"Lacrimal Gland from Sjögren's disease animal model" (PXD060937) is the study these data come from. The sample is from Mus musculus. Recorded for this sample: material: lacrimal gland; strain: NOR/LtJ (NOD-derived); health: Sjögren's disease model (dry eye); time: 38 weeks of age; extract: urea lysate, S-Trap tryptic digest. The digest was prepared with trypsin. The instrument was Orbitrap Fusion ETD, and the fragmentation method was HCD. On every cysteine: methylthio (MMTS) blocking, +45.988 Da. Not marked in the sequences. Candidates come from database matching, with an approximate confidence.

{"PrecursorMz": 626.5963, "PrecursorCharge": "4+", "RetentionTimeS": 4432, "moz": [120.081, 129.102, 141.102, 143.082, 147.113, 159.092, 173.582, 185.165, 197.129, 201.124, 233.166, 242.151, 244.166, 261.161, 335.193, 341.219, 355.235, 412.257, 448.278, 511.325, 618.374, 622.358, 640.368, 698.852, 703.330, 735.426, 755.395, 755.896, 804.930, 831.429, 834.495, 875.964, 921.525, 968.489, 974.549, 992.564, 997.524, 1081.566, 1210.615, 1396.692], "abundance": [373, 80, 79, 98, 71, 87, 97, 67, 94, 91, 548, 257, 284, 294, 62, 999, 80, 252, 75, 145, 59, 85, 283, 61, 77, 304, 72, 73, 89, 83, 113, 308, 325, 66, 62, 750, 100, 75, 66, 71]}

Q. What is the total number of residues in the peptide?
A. The peptide is 22 residues long.

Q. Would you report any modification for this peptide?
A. No, none.

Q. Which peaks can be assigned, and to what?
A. 147.113 (y1 +K), 244.166 (y2 +P), 341.219 (y3 +P), 412.257 (y4 +A), 511.325 (y5 +V), 640.368 (y6 +E), 997.524 (y9 +EDI), 143.082 (b2 +AA), 242.151 (b3 +V), 355.235 (b4 +L), 875.964 (b15^2), 129.102 (y1-18), 622.358 (y6-18), 703.330 (internal-PFTIED), 120.081 (imm(F)), 159.092 (imm(W))

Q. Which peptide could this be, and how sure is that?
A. AAVLWELHKPFTIEDIEVAPPK
Est. probability: 99%
Probably mixed in: FLASVSTVLTSK (2+), giving 261.161 (b2), 335.193 (y3), 448.278 (y4), 735.426 (y7), 834.495 (y8), 921.525 (y9), 992.564 (y10)